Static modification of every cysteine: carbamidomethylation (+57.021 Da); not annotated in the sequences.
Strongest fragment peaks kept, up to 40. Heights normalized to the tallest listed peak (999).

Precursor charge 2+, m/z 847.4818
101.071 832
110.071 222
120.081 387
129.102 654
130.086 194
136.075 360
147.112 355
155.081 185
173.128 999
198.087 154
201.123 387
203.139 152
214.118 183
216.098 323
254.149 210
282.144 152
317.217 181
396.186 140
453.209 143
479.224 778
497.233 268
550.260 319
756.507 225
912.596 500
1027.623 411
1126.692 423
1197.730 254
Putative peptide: [Gln->pyro-Glu]-QAVNTAVDGVIIRNLK
ID confidence: 99%
Molecular formula: C74H128N22O23 | Monoisotopic mass: 1692.9523 Da | Precursor error: -1.9 ppm | Share of listed intensity explained: 70% | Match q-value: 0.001 | From protein: Inter-alpha-trypsin inhibitor heavy chain H1 (ITIH1, A0A9L0S1S1) | Protein positions: 41-56 | Observed mass: 1692.949 Da | Residues whose order the peaks leave open: Q1-V3, G9-V10, I11-L15
Labelled peaks: 101.071: immonium Q; 129.102: y1-H2O; 130.086: y1-NH3; 147.112: y1; 155.081: a2; 198.087: internal NT-H2O; 214.118: internal VN; 216.098: internal NT; 254.149: a3; 282.144: b3; 396.186: b4; 479.224: b5-H2O; 497.233: b5; 550.260: b6-H2O; 756.507: y6; 912.596: y8; 1027.623: y9; 1126.692: y10; 1197.730: y11

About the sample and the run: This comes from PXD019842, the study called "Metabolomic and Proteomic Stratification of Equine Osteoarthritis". The biological source of the sample is Equus caballus. Sample details: material: synovial fluid; extract: ProteoMiner depleted. The protein sample was treated with trypsin for digestion. Instrument of acquisition: Q Exactive.